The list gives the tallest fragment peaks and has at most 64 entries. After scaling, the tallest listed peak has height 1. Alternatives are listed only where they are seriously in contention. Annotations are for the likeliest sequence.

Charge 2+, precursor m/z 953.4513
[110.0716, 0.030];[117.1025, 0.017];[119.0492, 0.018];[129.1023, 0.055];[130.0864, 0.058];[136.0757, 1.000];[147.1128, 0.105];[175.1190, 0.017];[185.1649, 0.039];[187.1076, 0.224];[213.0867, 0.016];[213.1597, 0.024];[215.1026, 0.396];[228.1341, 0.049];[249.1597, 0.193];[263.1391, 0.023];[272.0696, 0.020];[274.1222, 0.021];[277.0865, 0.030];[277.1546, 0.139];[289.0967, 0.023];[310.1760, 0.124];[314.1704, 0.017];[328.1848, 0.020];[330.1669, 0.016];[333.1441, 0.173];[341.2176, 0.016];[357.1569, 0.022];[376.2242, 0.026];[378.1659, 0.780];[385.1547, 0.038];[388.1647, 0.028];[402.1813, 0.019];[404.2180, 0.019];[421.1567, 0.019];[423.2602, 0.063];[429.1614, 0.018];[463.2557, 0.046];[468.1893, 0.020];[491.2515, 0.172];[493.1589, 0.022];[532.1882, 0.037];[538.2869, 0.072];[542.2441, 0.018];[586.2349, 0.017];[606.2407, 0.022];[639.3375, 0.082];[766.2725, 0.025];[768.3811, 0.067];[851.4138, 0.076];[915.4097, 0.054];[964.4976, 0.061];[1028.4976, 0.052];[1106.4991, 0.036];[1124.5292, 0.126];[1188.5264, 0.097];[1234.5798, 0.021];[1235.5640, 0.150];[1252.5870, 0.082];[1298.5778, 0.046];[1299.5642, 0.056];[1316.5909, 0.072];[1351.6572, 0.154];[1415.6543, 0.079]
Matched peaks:
147.1128	y(1) +K
310.1760	y(2) +Y
423.2602	y(3) +L
538.2869	y(4) +D
639.3375	y(5) +T
768.3811	y(6) +E
915.4097	y(7) +M[+15.9949]
1028.4976	y(8) +L
1188.5264	y(9) +C[+57.0215]
1316.5909	y(10) +Q
1415.6543	y(11) +V
215.1026	b(2) +DV
378.1659	b(3) +Y
491.2515	b(4) +I
129.1023	y(1)-H2O
130.0864	y(1)-NH3
851.4138	y(7)-CH4SO
964.4976	y(8)-CH4SO
1124.5292	y(9)-CH4SO
1252.5870	y(10)-CH4SO
1298.5778	y(10)-H2O
1299.5642	y(10)-NH3
1351.6572	y(11)-CH4SO
187.1076	a(2)
463.2557	a(4)
185.1649	internal-IV-CO
213.1597	internal-IV
228.1341	internal-VQ
249.1597	internal-YI-CO
263.1391	internal-VY
274.1222	internal-C[+57.0215]L
277.0865	internal-M[+15.9949]E
277.1546	internal-YI
289.0967	internal-QC[+57.0215]
330.1669	internal-TDL
341.2176	internal-IVQ
376.2242	internal-VYI
388.1647	internal-VQC[+57.0215]
402.1813	internal-QC[+57.0215]L
421.1567	internal-C[+57.0215]LM[+15.9949]
493.1589	internal-M[+15.9949]ETD
136.0757	imm. Y
Suggested sequence: DVYIVQC[+57.0215]LM[+15.9949]ETDLYK
Certainty: very high
Intensity explained: 86%
Bond coverage: 13 of 14
Measured neutral mass: 1904.888 Da
Residues the ladder does not order: D1-V2

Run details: Species listed for the study: Spodoptera frugiperda and Trichoplusia ni. The enzyme used for digestion was trypsin. The peak lists were processed by MaxQuant, which moves fragments of known charge to their 1+ m/z.